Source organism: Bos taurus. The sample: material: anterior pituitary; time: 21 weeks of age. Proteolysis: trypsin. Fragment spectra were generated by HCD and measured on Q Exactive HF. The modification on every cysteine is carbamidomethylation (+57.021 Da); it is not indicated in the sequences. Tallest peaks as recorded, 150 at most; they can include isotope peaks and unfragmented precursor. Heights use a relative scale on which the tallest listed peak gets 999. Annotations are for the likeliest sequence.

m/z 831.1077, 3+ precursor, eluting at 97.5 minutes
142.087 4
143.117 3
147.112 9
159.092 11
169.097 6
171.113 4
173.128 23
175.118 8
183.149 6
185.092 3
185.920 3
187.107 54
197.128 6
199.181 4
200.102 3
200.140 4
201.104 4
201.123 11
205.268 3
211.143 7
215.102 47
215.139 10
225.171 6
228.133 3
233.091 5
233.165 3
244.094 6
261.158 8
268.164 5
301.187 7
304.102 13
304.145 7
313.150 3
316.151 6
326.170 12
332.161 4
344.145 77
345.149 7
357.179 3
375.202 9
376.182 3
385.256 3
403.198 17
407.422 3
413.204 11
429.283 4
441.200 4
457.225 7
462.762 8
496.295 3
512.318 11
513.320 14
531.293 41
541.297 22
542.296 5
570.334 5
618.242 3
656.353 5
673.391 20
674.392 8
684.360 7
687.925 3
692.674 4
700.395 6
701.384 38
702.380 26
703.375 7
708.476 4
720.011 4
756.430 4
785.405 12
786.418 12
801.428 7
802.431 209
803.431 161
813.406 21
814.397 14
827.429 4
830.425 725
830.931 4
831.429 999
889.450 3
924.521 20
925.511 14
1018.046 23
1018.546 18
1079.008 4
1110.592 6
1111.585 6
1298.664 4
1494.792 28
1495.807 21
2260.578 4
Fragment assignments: 344.145 is b_3, 187.107 is a_2, 215.102 is b_2, 1494.792 is y_13, 1018.046 is y_18++, 541.297 is int(PLDSK), 1495.807 is y_13 isotope, 924.521 is y_8, 1018.546 is y_18++ isotope, 326.170 is int(PLD), 413.204 is int(PLDS), 159.092 is Imm-W, 215.139 is y_4-NH3++, 147.112 is y_1, 462.762 is y_8++, 345.149 is b_3 isotope, 457.225 is b_4, 316.151 is a_3, 1110.592 is y_9, 542.296 is int(PLDSK) isotope, 756.430 is y_6, 332.161 is int(PAY), 1298.664 is y_11
Rank 1: DVEIPLDSKPVSTWPAYFSIVK 0.90
Formula: C118H179N25O34
Monoisotopic mass: 2490.3046 Da
Error: -1.3 ppm
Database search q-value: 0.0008
From protein: Laminin subunit alpha-4 (LAMA4, A0A3Q1N9E9)
Location: 915-936
Taxon: Bos taurus
Precursor neutral mass: 2490.301 Da
Stretches of unproven order: D1-V2, P5-K9, P10-V11, S12-T13, P15-A16, Y17-V21